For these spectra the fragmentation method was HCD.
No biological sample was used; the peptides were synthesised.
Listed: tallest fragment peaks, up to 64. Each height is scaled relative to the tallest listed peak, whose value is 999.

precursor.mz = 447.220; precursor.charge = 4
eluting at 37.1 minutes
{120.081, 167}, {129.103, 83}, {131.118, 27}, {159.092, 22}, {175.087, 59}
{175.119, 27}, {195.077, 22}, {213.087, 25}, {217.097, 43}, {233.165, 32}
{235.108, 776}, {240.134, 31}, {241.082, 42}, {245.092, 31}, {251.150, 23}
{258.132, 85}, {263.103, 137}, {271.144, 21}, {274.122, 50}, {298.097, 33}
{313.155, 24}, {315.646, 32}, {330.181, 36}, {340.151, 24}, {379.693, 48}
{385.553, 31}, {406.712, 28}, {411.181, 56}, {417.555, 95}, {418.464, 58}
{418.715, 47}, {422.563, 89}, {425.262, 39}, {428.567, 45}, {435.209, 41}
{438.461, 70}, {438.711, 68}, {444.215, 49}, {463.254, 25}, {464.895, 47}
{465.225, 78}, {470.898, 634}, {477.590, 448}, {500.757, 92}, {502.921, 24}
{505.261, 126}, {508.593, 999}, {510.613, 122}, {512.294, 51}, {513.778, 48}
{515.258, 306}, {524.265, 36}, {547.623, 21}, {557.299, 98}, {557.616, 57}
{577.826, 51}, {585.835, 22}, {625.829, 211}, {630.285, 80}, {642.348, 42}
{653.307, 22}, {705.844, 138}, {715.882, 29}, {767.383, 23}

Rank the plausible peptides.
DFIC[Carbamidomethyl]HLLEKDPNER
Est. probability: 99%
Alternatives: nothing close

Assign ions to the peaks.
508.593 [y12(3+)]; 235.108 [a2]; 470.898 [y11(3+)]; 515.258 [y4]; 625.829 [y10(2+)]; 120.081 [imm F]; 705.844 [y11(2+)]; 263.103 [b2]; 557.299 [y9(2+)]; 417.555 [y10(3+)]; 500.757 [y8(2+)]; 258.132 [y4(2+)]; 630.285 [y5]; 418.464 [y13(4+)]; 557.616 [y13(3+)]; 411.181 [internal IC[Carbamidomethyl]H]; 274.122 [internal IC[Carbamidomethyl]]; 444.215 [y7(2+)]; 379.693 [y6(2+)]; 418.715 [y13(4+) isotope]; 435.209 [y7-H2O(2+)]; 524.265 [internal IC[Carbamidomethyl]HL]; 298.097 [internal C[Carbamidomethyl]H]; 315.646 [y5(2+)]; 245.092 [b2-H2O]; 175.119 [y1]; 213.087 [internal DP]; 251.150 [internal HL]